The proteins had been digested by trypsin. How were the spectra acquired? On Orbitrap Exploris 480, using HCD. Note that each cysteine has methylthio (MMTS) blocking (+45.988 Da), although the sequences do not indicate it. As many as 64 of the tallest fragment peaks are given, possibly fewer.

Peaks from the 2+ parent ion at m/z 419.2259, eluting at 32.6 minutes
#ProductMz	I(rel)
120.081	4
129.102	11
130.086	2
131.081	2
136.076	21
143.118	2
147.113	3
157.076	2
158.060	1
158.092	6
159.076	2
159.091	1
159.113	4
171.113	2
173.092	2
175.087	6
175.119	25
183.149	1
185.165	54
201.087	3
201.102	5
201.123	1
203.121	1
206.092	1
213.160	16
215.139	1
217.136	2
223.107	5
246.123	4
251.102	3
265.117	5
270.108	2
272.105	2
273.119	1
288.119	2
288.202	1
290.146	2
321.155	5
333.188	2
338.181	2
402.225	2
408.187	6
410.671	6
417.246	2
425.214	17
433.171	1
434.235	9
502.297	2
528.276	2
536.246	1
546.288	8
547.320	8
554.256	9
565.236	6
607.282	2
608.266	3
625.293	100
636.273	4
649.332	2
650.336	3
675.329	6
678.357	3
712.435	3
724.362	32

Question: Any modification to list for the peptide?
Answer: None.

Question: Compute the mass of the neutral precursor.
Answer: Neutral mass = 2 × (m/z − 1.00728) = 836.437 Da.

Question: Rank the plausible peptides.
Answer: IVAESYR
How sure: 0.99

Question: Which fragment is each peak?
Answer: immonium Y (136.08) | VA-CO internal (143.12) | y1-NH3+ (158.09) | VA internal (171.11) | AE-CO internal (173.09) | y1+ (175.12) | a2+ (185.17) | AE internal (201.09) | b2+ (213.16) | SY-CO internal (223.11) | SY internal (251.10) | AES-H2O internal (270.11) | AES internal (288.12) | y2-NH3+ (321.16) | y2+ (338.18) | y3-NH3+ (408.19) | y3+ (425.21) | y4-H2O+ (536.25) | y4+ (554.26) | y5-H2O+ (607.28) | y5-NH3+ (608.27) | y5+ (625.29) | y6+ (724.36)

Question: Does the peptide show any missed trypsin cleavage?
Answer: No, none.

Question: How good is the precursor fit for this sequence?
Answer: From the calculated m/z, 419.2269, an error of -2.3 ppm follows.

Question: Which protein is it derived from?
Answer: protein-serine/threonine phosphatase (AXG93_2779s1160, A0A176W3E7), residues 495 to 501 (other genes whose proteins hold it: 1).